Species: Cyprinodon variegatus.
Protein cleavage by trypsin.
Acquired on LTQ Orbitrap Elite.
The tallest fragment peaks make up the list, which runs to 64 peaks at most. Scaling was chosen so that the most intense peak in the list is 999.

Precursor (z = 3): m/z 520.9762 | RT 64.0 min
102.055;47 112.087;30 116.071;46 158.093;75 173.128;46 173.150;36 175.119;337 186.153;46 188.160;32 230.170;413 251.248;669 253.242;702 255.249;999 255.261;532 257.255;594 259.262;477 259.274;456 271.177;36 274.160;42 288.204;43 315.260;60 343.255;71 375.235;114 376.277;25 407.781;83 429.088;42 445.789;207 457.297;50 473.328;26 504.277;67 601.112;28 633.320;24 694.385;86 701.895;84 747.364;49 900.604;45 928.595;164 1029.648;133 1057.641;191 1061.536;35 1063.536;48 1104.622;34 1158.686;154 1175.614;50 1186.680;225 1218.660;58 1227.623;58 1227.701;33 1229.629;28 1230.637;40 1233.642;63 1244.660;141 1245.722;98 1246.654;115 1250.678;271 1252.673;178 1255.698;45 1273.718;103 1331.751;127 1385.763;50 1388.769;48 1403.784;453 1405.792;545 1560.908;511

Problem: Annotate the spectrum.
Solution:
175.119: y_1
288.204: y_2
375.235: y_3
504.277: y_4
633.320: y_5
747.364: y_6
1104.622: y_7
1218.660: y_8
343.255: b_1
457.297: b_2
407.781: b_3^2+
928.595: b_4
1057.641: b_5
1186.680: b_6
1273.718: b_7
158.093: y_1-NH3
271.177: y_2-NH3
1255.698: b_7-H2O
315.260: a_1
900.604: a_4
1029.648: a_5
1158.686: a_6
1245.722: a_7
1560.908: precursor
102.055: immonium E
112.087: immonium R-NH3
230.170: tag ion

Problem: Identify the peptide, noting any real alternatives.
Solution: (+229.16)-LNK(+229.16)NEESLR
Probability: 0.99
Runners-up: n/a

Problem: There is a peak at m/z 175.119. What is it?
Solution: m/z 175.119: y_1, the last residue (R), charge 1+.

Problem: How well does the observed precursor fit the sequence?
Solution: m/z calculated: 520.9752. Resulting error: +2.0 ppm.